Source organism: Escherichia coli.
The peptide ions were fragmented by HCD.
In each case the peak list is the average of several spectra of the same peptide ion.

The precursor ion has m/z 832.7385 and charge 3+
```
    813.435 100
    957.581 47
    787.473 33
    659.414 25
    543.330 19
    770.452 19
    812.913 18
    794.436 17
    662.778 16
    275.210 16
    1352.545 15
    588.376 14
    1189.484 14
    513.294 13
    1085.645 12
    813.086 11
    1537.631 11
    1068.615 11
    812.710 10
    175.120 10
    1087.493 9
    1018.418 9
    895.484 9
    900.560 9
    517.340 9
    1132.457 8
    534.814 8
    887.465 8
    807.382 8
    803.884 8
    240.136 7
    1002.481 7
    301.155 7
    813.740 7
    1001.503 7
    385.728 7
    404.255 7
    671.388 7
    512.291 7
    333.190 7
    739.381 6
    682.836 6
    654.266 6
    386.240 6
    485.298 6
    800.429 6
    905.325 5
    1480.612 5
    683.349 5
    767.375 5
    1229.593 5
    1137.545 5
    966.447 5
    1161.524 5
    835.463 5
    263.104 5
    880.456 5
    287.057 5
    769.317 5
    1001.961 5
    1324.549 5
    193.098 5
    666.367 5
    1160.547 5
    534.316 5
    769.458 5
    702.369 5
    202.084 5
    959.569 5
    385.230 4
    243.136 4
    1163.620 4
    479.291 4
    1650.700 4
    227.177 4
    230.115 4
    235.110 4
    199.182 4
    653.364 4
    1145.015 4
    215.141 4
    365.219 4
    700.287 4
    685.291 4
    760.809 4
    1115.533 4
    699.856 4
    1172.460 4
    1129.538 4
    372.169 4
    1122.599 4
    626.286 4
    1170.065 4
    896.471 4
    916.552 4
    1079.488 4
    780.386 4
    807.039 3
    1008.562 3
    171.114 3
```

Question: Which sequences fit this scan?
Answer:
1. YC[Carbamidomethyl]DSVVCHINGYQGIQAALEKK (very strong)

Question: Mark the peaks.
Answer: y2 (275.210); y7-NH3 2+ (385.728); y3-H2O (386.240); y3 (404.255); y9 2+ (479.291); y4 (517.340); y10-H2O 2+ (534.316); y10-NH3 2+ (534.814); y5 (588.376); y12 2+ (653.364); y6 (659.414); y7-H2O (769.458); y7-NH3 (770.452); y7 (787.473); y15 2+ (835.463); y8 (900.560); y9 (957.581); y10-NH3 (1068.615); y10 (1085.645)

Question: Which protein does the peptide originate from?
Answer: NADH-quinone oxidoreductase subunit E (nuoE, P0AFD1), residues 91 to 112.